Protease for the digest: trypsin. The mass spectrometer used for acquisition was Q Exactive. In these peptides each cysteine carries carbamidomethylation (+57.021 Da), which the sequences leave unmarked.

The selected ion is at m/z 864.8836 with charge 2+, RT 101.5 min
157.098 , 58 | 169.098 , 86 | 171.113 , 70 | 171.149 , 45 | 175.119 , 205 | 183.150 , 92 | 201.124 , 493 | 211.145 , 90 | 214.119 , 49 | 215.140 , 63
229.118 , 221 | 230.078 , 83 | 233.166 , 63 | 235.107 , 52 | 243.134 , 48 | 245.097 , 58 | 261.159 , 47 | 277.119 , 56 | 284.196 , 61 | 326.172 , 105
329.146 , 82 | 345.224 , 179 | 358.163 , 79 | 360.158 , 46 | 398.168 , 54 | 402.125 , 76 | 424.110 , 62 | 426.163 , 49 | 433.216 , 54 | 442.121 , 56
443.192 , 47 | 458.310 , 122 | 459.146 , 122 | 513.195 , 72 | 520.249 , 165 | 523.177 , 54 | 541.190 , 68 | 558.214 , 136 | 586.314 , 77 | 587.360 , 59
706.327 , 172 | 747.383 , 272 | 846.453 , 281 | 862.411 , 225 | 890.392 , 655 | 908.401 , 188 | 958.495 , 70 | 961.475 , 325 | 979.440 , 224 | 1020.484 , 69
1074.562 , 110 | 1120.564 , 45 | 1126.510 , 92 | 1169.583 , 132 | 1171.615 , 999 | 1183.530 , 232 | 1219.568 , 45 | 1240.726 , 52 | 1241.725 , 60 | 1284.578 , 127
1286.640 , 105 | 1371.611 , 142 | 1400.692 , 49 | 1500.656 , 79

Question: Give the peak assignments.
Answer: 175.119 is y1 | 201.124 is a2 | 229.118 is b2 | 358.163 is b3 | 433.216 is y4 | 520.249 is y5 | 706.327 is y6 | 890.392 is y7-H2O | 908.401 is y7 | 979.440 is y8 | 1126.510 is y9 | 1183.530 is y10 | 1284.578 is y11 | 1371.611 is y12 | 1500.656 is y13

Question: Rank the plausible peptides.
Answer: DIESTGFAW(ox)WSGNSR
P(correct): 90%